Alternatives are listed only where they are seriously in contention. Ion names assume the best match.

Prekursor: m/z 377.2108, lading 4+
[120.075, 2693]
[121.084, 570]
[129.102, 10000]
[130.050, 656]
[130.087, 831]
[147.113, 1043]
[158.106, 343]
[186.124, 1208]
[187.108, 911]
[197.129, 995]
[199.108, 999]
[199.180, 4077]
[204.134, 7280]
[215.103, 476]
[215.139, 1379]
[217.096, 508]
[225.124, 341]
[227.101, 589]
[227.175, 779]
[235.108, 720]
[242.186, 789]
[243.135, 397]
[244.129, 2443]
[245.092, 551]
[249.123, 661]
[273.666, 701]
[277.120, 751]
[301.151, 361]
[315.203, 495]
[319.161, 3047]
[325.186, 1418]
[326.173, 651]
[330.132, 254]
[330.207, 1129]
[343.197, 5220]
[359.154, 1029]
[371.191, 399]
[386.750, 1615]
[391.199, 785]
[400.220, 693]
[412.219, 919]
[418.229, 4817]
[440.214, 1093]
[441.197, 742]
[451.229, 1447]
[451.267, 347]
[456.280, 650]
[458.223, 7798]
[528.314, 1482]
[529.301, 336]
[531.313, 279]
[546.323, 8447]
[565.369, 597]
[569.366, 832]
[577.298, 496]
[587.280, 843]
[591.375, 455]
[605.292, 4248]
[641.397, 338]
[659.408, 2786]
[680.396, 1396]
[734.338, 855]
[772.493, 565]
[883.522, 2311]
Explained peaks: 147.113: y1; 204.134: y2; 319.161: y3; 418.229: y4; 546.323: y5; 273.666: y5 2+; 659.408: y6; 330.207: y6 2+; 772.493: y7; 386.750: y7 2+; 451.267: y8 2+; 244.129: b2; 343.197: b3; 458.223: b4; 605.292: b5; 734.338: b6; 129.102: y1-H2O; 130.087: y1-NH3; 186.124: y2-H2O; 187.108: y2-NH3; 301.151: y3-H2O; 400.220: y4-H2O; 528.314: y5-H2O; 529.301: y5-NH3; 641.397: y6-H2O; 883.522: y8-H2O; 227.101: b2-NH3; 325.186: b3-H2O; 326.173: b3-NH3; 440.214: b4-H2O; 441.197: b4-NH3; 587.280: b5-H2O; 359.154: b6-NH3 2+; 315.203: a3; 577.298: a5; 199.180: int LI-CO; 215.103: int DV; 215.139: int EL-CO; 225.124: int EL-H2O; 227.175: int LI; 242.186: int IK; 243.135: int EL; 249.123: int FE-CO; 277.120: int FE; 330.132: int DVD; 456.280: int IKVD
Top hit: KDVDFELIKVDGK (prob. 0.99)
Formula: C68H112N16O22
Precursor mass error: +0.3 ppm
Intensity explained: 85%
Backbone bonds with an ion: 11 of 12
Source protein: T-complex protein 1 subunit epsilon (SMACR_06155, A0A8S8ZFU0)
Protein's organism: Sordaria macrospora
Precursor neutral mass: 1504.814 Da
Order not shown by the fragments: K1-D2

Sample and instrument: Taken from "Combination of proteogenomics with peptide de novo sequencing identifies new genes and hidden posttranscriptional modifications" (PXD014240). The material is from Sordaria macrospora. Recorded for this sample: strain: R19027 (wild type); genotype: wild type; genome: PRJNA391581; material: mycelium; time: 7 days; medium: BMM liquid medium; method: trypsin digestion, pH 8. Protease: trypsin.